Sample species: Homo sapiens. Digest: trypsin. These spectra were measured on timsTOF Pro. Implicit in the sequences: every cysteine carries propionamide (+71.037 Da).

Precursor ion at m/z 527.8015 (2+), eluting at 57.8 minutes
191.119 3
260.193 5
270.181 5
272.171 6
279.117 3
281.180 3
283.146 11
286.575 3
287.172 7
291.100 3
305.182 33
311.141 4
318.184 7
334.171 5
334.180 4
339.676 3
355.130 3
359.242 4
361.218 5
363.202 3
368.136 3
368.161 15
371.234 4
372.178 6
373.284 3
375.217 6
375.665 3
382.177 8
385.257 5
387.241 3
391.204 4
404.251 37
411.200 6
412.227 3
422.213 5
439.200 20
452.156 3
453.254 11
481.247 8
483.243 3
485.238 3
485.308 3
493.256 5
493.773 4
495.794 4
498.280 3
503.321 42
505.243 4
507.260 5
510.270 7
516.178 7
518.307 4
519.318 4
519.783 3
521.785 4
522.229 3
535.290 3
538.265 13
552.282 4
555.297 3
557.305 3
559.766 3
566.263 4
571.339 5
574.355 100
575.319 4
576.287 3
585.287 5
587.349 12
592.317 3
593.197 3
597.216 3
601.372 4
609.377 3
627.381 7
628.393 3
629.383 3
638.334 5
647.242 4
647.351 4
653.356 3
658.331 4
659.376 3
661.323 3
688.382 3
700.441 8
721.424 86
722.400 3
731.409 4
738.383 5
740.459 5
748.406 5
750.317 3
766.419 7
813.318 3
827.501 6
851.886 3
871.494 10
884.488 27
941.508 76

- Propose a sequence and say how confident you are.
  LGYFAVVTGK (confidence 99%)

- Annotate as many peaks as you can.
  AVV internal 270.18, YF-CO internal 283.15, y(3)-H2O 287.17, y(3) 305.18, YF internal 311.14, FAV internal 318.18, b(3) 334.18, y(7)++ 361.22, GYF internal 368.16, YFA internal 382.18, y(4) 404.25, GYFA internal 439.20, a(4) 453.25, b(4) 481.25, y(5)-H2O 485.31, y(5) 503.32, b(5) 552.28, y(6) 574.36, y(7) 721.42, y(8) 884.49, y(9) 941.51